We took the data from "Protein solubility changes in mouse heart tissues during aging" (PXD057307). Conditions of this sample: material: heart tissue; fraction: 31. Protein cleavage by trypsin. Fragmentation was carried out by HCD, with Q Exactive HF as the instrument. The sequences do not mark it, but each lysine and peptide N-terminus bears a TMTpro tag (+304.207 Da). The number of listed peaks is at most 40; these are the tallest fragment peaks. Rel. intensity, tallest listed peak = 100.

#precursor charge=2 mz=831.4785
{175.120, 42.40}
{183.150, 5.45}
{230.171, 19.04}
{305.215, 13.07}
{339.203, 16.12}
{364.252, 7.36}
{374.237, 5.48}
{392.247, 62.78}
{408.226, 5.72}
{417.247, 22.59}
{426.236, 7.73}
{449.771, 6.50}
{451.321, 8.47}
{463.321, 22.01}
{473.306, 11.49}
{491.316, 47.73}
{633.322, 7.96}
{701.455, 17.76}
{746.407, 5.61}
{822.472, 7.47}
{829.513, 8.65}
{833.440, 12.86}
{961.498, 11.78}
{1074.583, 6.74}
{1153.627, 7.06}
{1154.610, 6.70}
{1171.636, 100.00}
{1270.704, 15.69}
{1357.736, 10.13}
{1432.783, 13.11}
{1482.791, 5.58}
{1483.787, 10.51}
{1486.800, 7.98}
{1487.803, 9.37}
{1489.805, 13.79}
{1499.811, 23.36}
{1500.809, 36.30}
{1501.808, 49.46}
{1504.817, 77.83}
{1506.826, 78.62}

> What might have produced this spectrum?
SVPIQSLSELER - near certain

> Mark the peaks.
175.120 [y1]; 305.215 [whole tag]; 339.203 [int PIQ]; 364.252 [a1]; 392.247 [b1]; 417.247 [y3]; 426.236 [int PIQS]; 463.321 [a2]; 473.306 [b2-H2O]; 491.316 [b2]; 633.322 [y5]; 701.455 [b4]; 746.407 [y6]; 822.472 [p-H2O^2]; 829.513 [b5]; 833.440 [y7]; 961.498 [y8]; 1074.583 [y9]; 1153.627 [y10-H2O]; 1154.610 [y10-NH3]; 1171.636 [y10]; 1270.704 [y11]

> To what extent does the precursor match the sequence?
The theoretical m/z is 831.4733, which gives an error of +6.3 ppm.

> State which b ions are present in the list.
b1, b2, b4 and b5.